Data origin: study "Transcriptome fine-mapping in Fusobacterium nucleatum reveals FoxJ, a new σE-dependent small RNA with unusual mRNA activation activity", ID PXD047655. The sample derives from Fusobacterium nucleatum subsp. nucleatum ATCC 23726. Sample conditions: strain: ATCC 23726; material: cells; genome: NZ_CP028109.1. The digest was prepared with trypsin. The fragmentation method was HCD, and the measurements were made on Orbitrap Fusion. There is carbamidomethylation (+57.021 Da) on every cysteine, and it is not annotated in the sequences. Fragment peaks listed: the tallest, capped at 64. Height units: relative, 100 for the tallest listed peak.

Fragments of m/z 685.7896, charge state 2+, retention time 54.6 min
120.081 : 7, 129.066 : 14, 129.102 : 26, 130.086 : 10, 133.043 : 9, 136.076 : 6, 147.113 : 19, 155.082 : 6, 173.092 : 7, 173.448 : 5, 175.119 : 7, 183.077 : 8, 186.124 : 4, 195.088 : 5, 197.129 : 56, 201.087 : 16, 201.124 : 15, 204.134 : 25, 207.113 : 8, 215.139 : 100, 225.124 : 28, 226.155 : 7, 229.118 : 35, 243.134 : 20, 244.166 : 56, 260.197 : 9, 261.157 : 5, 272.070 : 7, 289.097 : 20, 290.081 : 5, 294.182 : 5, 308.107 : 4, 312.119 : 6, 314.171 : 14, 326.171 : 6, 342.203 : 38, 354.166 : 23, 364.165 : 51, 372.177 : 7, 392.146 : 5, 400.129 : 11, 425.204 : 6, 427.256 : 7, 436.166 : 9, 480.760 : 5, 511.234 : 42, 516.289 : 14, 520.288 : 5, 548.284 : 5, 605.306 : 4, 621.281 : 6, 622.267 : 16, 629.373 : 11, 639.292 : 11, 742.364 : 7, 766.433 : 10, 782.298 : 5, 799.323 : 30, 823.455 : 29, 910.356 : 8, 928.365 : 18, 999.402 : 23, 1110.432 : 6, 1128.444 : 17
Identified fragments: 147.113 [y1] | 204.134 [y2] | 364.165 [y3] | 511.234 [y4] | 639.292 [y5] | 799.323 [y6] | 928.365 [y7] | 999.402 [y8] | 1128.444 [y9] | 243.134 [b2] | 372.177 [b3] | 129.102 [y1-18] | 130.086 [y1-17] | 186.124 [y2-18] | 622.267 [y5-17] | 782.298 [y6-17] | 910.356 [y7-18] | 1110.432 [y9-18] | 225.124 [b2-18] | 354.166 [b3-18] | 425.204 [b4-18] | 215.139 [a2] | 173.092 [internal-EA-28] | 183.077 [internal-EA-18] | 201.087 [internal-EA] | 272.070 [internal-EC-18] | 289.097 [internal-CQ] | 290.081 [internal-EC] | 308.107 [internal-FC] | 314.171 [internal-IEA] | 436.166 [internal-CQF] | 120.081 [imm F] | 133.043 [imm C(cam)]
ID: EIEAECQFCGK
Confidence: 0.99
Also possible: -
Mods: only the fixed ones
Theoretical neutral mass: 1369.5642 Da
Share of listed intensity explained: 60%
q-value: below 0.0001
Species: Fusobacterium nucleatum
Measured neutral mass: 1369.565 Da
Stretches of unproven order: E1-I2